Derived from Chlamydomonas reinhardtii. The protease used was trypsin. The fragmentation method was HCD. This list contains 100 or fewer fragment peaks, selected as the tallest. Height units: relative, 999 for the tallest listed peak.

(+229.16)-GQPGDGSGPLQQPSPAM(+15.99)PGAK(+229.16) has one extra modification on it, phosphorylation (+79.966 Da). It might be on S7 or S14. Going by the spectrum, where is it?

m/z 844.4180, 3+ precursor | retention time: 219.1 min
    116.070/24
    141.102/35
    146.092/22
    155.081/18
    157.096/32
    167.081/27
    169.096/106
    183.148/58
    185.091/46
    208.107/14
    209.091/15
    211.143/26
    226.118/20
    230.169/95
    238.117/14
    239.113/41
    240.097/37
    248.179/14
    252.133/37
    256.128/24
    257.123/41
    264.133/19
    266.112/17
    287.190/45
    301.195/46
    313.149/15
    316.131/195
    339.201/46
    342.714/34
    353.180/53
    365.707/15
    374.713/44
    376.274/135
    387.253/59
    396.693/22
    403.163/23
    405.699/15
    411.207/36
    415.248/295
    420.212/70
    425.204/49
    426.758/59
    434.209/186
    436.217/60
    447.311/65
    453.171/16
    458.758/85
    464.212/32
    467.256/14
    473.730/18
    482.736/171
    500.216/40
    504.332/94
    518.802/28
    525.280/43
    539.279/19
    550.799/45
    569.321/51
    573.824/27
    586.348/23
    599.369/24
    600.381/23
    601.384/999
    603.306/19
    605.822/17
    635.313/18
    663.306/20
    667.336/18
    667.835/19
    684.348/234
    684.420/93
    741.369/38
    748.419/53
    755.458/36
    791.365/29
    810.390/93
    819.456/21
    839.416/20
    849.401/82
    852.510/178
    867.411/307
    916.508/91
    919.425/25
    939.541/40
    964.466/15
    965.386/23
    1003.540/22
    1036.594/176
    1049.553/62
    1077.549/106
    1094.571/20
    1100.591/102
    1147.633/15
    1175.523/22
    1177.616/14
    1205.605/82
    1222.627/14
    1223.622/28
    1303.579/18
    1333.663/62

With the modification at S7, the peptide reads (+229.16)-GQPGDGS(+79.97)GPLQQPSPAM(+15.99)PGAK(+229.16). Looking at y_9++ at 550.799, b_8 at 965.386 and y_9 at 1100.591, the match is with S7, not with S14.

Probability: 99%
Fragment ions:
601.384 y_4
867.411 b_8-H3PO4
415.248 b_2
684.348 b_5
316.131 int PAM(+15.99)
852.510 y_7-CH4SO
1036.594 y_9-CH4SO
376.274 y_1
169.096 int PA
1077.549 b_10-H3PO4
1100.591 y_9
230.169 cleaved tag
504.332 y_3
810.390 b_7-H3PO4
684.420 y_5-CH4SO
916.508 y_7
458.758 y_7++
1205.605 b_11-H3PO4
447.311 y_2
1333.663 b_12-H3PO4
387.253 a_2
426.758 y_7-CH4SO++
183.148 int PL-CO
748.419 y_5
353.180 int PSPA
569.321 b_4
301.195 y_4++
185.091 int PS
339.201 int PLQ
550.799 y_9++
287.190 b_1
374.713 y_5++
257.123 int QQ
500.216 int PSPAM(+15.99)
939.541 y_8-CH4SO
741.369 b_6
755.458 y_6-CH4SO
141.102 int PA-CO
342.714 y_5-CH4SO++
157.096 int PS-CO
518.802 y_9-CH4SO++
167.081 int PS-H2O
211.143 int PL
256.128 int SPA
965.386 b_8
403.163 int SPAM(+15.99)
1175.523 b_10
1003.540 y_8
819.456 y_6
226.118 int QP
1303.579 b_11
155.081 int PG
605.822 y_10-H2O++
313.149 int QPS
964.466 b_9-H3PO4
238.117 int SPA-H2O
467.256 int PLQQ